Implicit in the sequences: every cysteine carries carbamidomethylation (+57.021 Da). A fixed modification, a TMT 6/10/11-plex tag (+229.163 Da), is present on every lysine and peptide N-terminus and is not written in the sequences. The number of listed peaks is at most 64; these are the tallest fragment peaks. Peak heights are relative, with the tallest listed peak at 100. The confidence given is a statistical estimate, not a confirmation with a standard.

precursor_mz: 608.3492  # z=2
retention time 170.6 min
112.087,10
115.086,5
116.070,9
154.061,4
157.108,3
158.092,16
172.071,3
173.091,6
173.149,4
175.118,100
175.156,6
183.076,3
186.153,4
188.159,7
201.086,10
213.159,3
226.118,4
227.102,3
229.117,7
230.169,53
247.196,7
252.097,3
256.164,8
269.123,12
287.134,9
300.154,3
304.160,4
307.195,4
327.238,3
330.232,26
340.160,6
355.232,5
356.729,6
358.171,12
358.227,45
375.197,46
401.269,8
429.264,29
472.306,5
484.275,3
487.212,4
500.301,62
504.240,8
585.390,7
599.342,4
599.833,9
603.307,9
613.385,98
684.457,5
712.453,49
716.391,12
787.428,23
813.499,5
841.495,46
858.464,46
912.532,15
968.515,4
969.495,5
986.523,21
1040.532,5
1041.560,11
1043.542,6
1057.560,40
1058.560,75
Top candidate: QAALVEAER - 0.99
Monoisotopic mass: 1214.6822 Da
Explained intensity: 76%
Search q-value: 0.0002
From protein: Flagellar radial spoke protein 2 (RSP2, Q6UBQ3)
Position in protein: 607-615
Protein's organism: Chlamydomonas reinhardtii
Neutral mass: 1214.684 Da
Peak labels: 112.087 (imm R-NH3), 157.108 (y1-H2O), 158.092 (y1-NH3), 173.091 (EA-CO internal), 175.118 (y1), 183.076 (EA-H2O internal), 201.086 (EA internal), 213.159 (LV internal), 229.117 (VE internal), 230.169 (intact tag), 256.164 (AAL internal), 287.134 (y2-NH3), 300.154 (VEA internal), 304.160 (y2), 330.232 (a1), 355.232 (AALV internal), 358.171 (y3-NH3), 358.227 (b1), 375.197 (y3), 401.269 (a2), 429.264 (b2), 472.306 (a3), 487.212 (y4-NH3), 500.301 (b3), 504.240 (y4), 585.390 (a4), 599.342 (p-H2O++), 599.833 (p-NH3++), 603.307 (y5), 613.385 (b4), 684.457 (a5), 712.453 (b5), 716.391 (y6), 787.428 (y7), 813.499 (a6), 841.495 (b6), 858.464 (y8), 912.532 (b7)

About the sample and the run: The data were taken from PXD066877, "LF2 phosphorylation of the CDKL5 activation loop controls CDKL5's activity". Species: Chlamydomonas reinhardtii. Sample conditions: method: TMT 6-plex, Q Exactive Plus. Enzymatic digestion was performed using trypsin. How were the ions fragmented? By HCD.